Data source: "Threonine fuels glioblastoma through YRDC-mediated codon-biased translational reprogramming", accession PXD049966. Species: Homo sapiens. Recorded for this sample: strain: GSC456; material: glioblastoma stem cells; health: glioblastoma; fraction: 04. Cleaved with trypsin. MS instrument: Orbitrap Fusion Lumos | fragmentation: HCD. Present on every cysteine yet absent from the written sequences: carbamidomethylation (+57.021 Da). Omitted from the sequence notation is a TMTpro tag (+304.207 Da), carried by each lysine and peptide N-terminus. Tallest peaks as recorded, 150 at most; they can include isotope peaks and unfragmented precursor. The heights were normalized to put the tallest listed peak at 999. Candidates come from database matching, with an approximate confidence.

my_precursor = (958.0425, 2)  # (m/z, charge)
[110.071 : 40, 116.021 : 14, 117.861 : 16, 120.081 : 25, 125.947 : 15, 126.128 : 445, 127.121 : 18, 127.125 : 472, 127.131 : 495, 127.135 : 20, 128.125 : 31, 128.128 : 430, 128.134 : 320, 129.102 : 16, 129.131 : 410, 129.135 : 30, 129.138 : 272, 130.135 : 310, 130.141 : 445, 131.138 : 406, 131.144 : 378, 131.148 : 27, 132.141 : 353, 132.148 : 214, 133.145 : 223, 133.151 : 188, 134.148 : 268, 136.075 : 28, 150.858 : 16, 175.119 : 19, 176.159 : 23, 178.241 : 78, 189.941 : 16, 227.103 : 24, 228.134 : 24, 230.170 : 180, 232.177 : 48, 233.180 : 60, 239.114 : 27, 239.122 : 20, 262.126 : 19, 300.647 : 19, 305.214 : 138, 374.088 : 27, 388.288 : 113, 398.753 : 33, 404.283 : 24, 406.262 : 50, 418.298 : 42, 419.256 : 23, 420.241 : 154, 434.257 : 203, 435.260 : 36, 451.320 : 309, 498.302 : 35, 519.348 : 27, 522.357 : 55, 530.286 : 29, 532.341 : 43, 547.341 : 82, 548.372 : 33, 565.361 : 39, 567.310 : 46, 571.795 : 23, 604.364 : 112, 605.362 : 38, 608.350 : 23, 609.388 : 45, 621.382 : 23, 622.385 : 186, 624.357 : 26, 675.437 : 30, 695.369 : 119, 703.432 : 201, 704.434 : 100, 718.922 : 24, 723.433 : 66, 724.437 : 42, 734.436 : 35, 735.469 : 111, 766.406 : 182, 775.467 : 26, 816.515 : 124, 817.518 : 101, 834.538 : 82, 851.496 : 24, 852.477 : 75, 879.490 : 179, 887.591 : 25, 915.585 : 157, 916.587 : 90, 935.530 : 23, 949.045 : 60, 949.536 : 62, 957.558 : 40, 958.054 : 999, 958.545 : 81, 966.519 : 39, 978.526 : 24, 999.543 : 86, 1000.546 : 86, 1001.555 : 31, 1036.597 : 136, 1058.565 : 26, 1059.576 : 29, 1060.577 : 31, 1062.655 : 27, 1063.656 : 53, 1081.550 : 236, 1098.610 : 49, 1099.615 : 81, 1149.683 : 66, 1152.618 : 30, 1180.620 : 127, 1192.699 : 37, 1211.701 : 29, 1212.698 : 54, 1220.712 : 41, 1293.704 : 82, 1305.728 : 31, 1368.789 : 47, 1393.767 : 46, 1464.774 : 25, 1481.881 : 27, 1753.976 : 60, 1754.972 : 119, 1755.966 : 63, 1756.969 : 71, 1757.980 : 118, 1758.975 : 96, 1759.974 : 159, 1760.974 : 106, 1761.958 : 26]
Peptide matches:
1. DFQAISDVIGNK | 0.99
Mods: only the fixed ones | Chemical formula: C73[13C]14H141N17[15N]4O26 | Precursor mass error: -0.2 ppm | Intensity explained: 59% | Bonds covered: 11 of 11 | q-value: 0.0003 | From protein: REST corepressor 1 (RCOR1, Q9UKL0) | Position in protein: 404-415 | Taxon: Homo sapiens | Precursor neutral mass: 1914.070 Da
Ions assigned:
127.131 → tag reporter
127.125 → tag reporter
126.128 → tag reporter
130.141 → tag reporter
128.128 → tag reporter
129.131 → tag reporter
131.138 → tag reporter
131.144 → tag reporter
132.141 → tag reporter
128.134 → tag reporter
130.135 → tag reporter
451.320 → y1
129.138 → tag reporter
134.148 → tag reporter
1081.550 → b7
133.145 → tag reporter
132.148 → tag reporter
133.151 → tag reporter
622.385 → y3
766.406 → b4
879.490 → b5
420.241 → b1
305.214 → intact tag
1036.597 → y7
1180.620 → b8
695.369 → b3
735.469 → y4
1293.704 → b9
834.538 → y5
1149.683 → y8
949.045 → parent-H2O²⁺
567.310 → b2
1220.712 → y9
565.361 → y2
966.519 → b6
128.125 → tag reporter
129.135 → tag reporter
1152.618 → a8
131.148 → tag reporter
1464.774 → b11
120.081 → Imm-F
851.496 → a5
127.135 → tag reporter
127.121 → tag reporter